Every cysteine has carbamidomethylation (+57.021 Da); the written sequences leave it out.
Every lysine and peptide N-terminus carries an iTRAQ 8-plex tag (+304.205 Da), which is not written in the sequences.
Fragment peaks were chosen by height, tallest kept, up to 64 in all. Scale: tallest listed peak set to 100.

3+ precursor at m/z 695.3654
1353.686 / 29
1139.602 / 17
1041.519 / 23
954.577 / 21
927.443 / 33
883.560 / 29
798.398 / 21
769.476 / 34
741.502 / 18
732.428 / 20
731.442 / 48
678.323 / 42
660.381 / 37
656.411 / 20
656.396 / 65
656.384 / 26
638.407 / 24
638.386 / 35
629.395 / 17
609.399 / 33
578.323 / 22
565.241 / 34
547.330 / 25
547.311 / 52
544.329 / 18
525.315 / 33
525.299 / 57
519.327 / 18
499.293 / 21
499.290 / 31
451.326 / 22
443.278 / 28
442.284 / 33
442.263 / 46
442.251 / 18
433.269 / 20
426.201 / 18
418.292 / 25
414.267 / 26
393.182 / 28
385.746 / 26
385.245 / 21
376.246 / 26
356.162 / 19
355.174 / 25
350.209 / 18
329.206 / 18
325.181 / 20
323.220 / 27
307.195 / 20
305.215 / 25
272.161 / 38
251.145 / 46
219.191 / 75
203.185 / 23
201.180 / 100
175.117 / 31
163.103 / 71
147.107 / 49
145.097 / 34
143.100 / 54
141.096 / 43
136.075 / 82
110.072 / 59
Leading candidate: AGNIAPQEALHIGDSMR - 0.90
PTMs: only the fixed ones
Chemical formula: C81[13C]7H146N27[15N]O28S
Theoretical neutral mass: 2083.0787 Da
Precursor mass error: -2.1 ppm
Backbone bonds with an ion: 7 of 16
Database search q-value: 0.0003
Protein match: Haloacid dehalogenase-like hydrolase domain-containing protein 3 (Ahy_A04g020648, A0A445DI91)
Residues: 185-201
Species: Arachis hypogaea
Neutral mass: 2083.074 Da
Residues whose order the peaks leave open: I4-A5, P6-H11, G13-M16
Ion assignments: immonium H 110.072, b3+ 547.311, b5+ 731.442, y6+ 678.323, y5+ 565.241, y1+ 175.117, b1+ 376.246, b2+ 433.269, a3+ 519.327, b9-NH3+ 1139.602

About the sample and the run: Derived from Arachis hypogaea. Sample details: run type: fraction series; material: shell; extract: high-pH reversed-phase peptide fraction; itraq channels: mixed treatment conditions. The proteins were cleaved with trypsin. Recorded on TripleTOF 5600.